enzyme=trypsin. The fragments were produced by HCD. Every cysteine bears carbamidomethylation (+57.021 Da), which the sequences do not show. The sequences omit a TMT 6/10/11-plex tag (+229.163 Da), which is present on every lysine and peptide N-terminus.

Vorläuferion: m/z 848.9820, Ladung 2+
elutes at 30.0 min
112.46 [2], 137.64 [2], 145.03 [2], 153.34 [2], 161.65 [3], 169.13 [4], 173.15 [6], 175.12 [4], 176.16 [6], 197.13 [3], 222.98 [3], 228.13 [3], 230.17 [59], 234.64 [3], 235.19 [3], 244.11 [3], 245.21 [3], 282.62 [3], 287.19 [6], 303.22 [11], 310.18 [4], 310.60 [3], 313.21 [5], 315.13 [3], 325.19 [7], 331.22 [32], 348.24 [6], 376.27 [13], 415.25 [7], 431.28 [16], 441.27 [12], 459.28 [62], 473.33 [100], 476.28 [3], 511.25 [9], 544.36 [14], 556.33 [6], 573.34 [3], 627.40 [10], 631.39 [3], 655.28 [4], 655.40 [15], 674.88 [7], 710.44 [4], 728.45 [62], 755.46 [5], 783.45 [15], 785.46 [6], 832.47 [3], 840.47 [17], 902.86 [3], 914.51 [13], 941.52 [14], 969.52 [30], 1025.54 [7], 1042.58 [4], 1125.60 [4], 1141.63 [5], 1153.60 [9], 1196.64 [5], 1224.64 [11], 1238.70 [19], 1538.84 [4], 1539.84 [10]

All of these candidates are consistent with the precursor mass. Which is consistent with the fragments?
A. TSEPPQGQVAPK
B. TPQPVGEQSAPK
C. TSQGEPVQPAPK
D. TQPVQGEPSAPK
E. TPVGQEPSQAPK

TQPVQGEPSAPK, listed as D.

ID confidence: secure
Fragment ions: 376.27: y1; 473.33: y2; 544.36: y3; 631.39: y4; 728.45: y5; 914.51: y7; 1042.58: y8; 1141.63: y9; 1238.70: y10; 331.22: b1; 459.28: b2; 556.33: b3; 655.40: b4; 783.45: b5; 840.47: b6; 969.52: b7; 1153.60: b9; 1224.64: b10; 710.44: y5-H2O; 1025.54: y8-NH3; 674.88: y11-H2O(2+); 441.27: b2-H2O; 303.22: a1; 431.28: a2; 627.40: a4; 755.46: a5; 941.52: a7; 1196.64: a10; 169.13: internal-PV-CO; 197.13: internal-PV; 228.13: internal-VQ; 315.13: internal-QGE; 325.19: internal-QPV; 511.25: internal-PVQGE; 230.17: intact tag